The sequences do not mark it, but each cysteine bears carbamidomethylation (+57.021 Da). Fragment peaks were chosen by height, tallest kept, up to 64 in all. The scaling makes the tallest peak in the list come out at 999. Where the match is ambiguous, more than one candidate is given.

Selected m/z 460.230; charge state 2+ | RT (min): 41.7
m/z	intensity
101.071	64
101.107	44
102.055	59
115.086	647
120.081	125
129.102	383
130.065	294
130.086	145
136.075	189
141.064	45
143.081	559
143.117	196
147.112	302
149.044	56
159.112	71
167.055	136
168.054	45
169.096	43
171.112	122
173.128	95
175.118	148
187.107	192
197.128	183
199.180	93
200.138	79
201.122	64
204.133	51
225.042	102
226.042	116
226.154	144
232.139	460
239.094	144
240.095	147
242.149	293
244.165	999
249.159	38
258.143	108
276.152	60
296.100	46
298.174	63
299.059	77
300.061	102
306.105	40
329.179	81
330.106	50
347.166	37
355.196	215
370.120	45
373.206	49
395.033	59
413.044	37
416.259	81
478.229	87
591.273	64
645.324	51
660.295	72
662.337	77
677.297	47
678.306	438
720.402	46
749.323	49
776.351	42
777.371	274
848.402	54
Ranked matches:
1. AAVSW(diox)EPK (prob. 90%)
Mods: dioxidation on W5; Chemical formula: C41H62N10O14; Intensity explained: 60%; Cleavages seen: 7 of 7; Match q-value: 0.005; Stretches of unproven order: none
Fragment ions: 147.11 y1 | 244.17 y2 | 373.21 y3 | 591.27 y4 | 678.31 y5 | 777.37 y6 | 848.40 y7 | 143.08 b2 | 242.15 b3 | 329.18 b4 | 129.10 y1-H2O | 130.09 y1-NH3 | 226.15 y2-H2O | 355.20 y3-H2O | 660.30 y5-H2O | 115.09 a2 | 143.12 internal-AV-CO | 159.11 internal-VS-CO | 169.10 internal-VS-H2O | 171.11 internal-AV | 187.11 internal-VS | 258.14 internal-AVS | 306.11 internal-SW(diox) | 101.11 imm. K | 102.06 imm. E

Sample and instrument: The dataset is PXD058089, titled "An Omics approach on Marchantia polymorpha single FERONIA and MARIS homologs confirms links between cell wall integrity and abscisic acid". Sample species: Marchantia polymorpha. The peptides come from proteins digested with trypsin. MS2 spectra: HCD, acquired on Q Exactive Plus.